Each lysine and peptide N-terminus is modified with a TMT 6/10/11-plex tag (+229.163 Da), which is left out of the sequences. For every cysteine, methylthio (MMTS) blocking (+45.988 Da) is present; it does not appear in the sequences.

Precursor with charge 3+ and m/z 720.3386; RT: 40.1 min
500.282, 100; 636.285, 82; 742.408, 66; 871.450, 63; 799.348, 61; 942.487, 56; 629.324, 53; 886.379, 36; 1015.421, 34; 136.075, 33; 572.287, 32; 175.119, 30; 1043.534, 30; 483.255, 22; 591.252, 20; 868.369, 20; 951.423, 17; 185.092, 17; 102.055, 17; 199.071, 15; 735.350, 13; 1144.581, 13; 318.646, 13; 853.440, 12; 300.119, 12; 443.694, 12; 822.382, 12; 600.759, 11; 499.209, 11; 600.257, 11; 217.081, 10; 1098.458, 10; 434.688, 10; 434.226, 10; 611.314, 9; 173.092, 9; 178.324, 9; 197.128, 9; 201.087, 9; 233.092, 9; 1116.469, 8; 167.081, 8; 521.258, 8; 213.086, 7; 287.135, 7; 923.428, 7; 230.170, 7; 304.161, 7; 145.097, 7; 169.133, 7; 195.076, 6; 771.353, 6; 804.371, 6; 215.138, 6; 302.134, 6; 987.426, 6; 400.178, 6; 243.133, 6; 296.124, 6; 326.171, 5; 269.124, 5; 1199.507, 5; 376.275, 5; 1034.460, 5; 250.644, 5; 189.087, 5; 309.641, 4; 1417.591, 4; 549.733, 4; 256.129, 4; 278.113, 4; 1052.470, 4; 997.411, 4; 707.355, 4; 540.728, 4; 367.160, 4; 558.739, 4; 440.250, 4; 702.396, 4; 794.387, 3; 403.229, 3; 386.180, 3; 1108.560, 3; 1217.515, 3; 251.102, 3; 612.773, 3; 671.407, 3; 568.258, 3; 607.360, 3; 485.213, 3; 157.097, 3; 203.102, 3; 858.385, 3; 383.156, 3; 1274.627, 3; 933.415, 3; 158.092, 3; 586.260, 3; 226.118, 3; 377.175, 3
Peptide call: GM(ox)SDYSETTAEIEPVER - 99%
Elemental formula: C87[13C]4H144N21[15N]O36S | Mass error: +0.0 ppm | Cleavages seen: 15 of 16 | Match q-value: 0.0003 | Measured neutral mass: 2157.994 Da | Residues whose order the peaks leave open: G1-M2
Fragment annotation: {"102.055": "imm(E)", "136.075": "imm(Y)", "145.097": "int TA-CO", "158.092": "y1-NH3", "169.133": "int PV-CO", "173.092": "int TA", "175.119": "y1", "185.092": "int TT-H2O", "189.087": "int SE-CO", "197.128": "int PV", "199.071": "int SE-H2O", "201.087": "int AE", "203.102": "int TT", "215.138": "int EI-CO", "217.081": "int SE", "230.170": "cleaved tag", "233.092": "int YS-H2O", "243.133": "int EI", "250.644": "y4^2", "251.102": "int YS", "287.135": "y2-NH3", "302.134": "int TAE", "304.161": "y2", "326.171": "int EPV", "403.229": "y3", "434.226": "b2", "483.255": "y4-NH3", "500.282": "y4", "521.258": "b3", "572.287": "b4-CH4SO", "611.314": "y5-H2O", "629.324": "y5", "636.285": "b4", "735.350": "b5-CH4SO", "742.408": "y6", "771.353": "a5", "799.348": "b5", "822.382": "b6-CH4SO", "853.440": "y7-H2O", "858.385": "a6", "868.369": "b6-H2O", "871.450": "y7", "886.379": "b6", "942.487": "y8", "951.423": "b7-CH4SO", "987.426": "a7", "997.411": "b7-H2O", "1015.421": "b7", "1043.534": "y9", "1052.470": "b8-CH4SO", "1098.458": "b8-H2O", "1116.469": "b8", "1144.581": "y10", "1199.507": "b9-H2O", "1217.515": "b9", "1417.591": "b11"}

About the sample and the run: Sampled organism(s): Mus musculus. The study asks how the natural compound Corylin delays aging in mice, using proteome, phosphoproteome and lysine acetylome profiling of quadriceps, kidney and liver from male and female mice. Young, aged, and aged Corylin-treated mice are compared, with samples multiplexed by TMT 10-plex labeling alongside a pooled reference channel. These runs are the phosphoproteome part. Conditions of this sample: strain: C57BL/6J; material: quadriceps muscle; extract: TiO2 phosphopeptide enrichment (acetyl-lysine flow-through); sex: female; mixed groups: young, aged, aged + Corylin, pooled reference. Proteins were digested with trypsin. Instrument | Orbitrap Fusion Lumos.